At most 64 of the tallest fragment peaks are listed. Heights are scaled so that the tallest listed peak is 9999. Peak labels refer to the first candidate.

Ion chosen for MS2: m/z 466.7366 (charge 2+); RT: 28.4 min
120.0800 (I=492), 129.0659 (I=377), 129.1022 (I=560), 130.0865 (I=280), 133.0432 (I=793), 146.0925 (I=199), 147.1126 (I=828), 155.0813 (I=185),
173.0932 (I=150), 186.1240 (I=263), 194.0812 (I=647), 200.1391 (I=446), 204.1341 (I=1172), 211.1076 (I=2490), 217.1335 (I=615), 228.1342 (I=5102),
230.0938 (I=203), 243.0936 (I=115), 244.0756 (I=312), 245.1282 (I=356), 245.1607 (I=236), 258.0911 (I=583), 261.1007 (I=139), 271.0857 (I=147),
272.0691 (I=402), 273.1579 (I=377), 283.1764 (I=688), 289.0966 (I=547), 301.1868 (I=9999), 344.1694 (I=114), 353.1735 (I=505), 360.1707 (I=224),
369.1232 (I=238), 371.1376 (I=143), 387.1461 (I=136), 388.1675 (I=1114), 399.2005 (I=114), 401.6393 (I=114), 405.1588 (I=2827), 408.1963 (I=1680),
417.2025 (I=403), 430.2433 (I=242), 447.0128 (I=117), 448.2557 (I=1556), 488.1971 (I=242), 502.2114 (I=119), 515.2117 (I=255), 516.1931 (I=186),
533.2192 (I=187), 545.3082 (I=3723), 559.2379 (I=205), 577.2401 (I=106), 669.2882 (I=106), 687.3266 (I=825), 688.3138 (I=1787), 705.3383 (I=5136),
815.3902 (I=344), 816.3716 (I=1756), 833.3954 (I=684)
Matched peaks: y1+ +K at 147.11; y2+ +G at 204.13; y3+ +P at 301.19; y4+ +F at 448.26; y5+ +P at 545.31; y5++ at 273.16; y6+ +C[Carbamidomethyl] at 705.34; y6++ at 353.17; y7+ +Q at 833.40; y7++ at 417.20; b2+ +VQ at 228.13; b3+ +C[Carbamidomethyl] at 388.17; y1-H2O+ at 129.10; y1-NH3+ at 130.09; y2-H2O+ at 186.12; y3-H2O+ at 283.18; y4-H2O+ at 430.24; y6-NH3+ at 688.31; y7-NH3+ at 816.37; b2-NH3+ at 211.11; b3-NH3+ at 371.14; a2+ at 200.14; a3+ at 360.17; int. PG at 155.08; int. PF-CO at 217.13; int. C[Carbamidomethyl]P-CO at 230.09; int. PF at 245.13; int. C[Carbamidomethyl]P at 258.09; int. QC[Carbamidomethyl]-CO at 261.10; int. QC[Carbamidomethyl] at 289.10; int. PFPG at 399.20; int. C[Carbamidomethyl]PF at 405.16; int. C[Carbamidomethyl]PFP at 502.21; int. QC[Carbamidomethyl]PF at 533.22; immonium F at 120.08; immonium C(cam) at 133.04
Assignment: VQC[Carbamidomethyl]PFPGK (prob. 99%)
Calculated monoisotopic mass: 931.4586 Da
Precursor mass error: +0.1 ppm
Intensity explained: 87%
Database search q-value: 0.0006
Order taken from the database: none

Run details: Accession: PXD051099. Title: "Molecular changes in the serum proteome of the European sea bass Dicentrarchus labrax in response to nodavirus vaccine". Species sampled: Dicentrarchus labrax. The sample: material: blood serum. enzyme=trypsin. MS/MS acquired on Orbitrap Exploris 480.